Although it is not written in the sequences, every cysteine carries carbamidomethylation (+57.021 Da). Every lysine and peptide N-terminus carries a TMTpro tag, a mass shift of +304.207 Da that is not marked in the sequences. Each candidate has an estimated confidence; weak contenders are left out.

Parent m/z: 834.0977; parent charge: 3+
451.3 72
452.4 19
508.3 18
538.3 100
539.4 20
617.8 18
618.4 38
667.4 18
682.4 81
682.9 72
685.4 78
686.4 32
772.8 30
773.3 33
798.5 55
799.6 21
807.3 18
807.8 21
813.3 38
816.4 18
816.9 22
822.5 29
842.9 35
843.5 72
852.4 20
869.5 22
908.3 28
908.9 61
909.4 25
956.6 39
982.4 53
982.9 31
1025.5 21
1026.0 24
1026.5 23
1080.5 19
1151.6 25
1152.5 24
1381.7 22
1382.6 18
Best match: EFVGDDIATEYSALM(+15.99)SK
ID confidence: very strong
Mass error: +0.5 ppm
Cleavages seen: 9 of 16
Measured neutral mass: 2499.271 Da
Residues the ladder does not order: E1-I7, T9-E10
Labelled peaks: 451.3: y1 | 452.4: y1+i | 538.3: y2 | 539.4: y2+i | 617.8: b9-18^2 | 667.4: y3-18 | 682.4: b10-18^2 | 685.4: y3 | 686.4: y3+i | 773.3: b11^2 | 798.5: y4 | 799.6: y4+i | 807.3: b12-18^2 | 842.9: b13-18^2 | 869.5: y5 | 908.9: b14^2 | 956.6: y6 | 982.4: b15^2 | 1026.0: b16^2 | 1080.5: b7 | 1151.6: b8 | 1381.7: b10 | 1382.6: b10+i

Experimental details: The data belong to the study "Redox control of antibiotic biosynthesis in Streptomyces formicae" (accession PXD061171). Origin (species): Streptomyces formicae. Proteins were subjected to digestion with trypsin. The peptide ions were fragmented by CID; the mass spectrometer was Orbitrap Eclipse. Fragment tolerance: 0.5 m/z.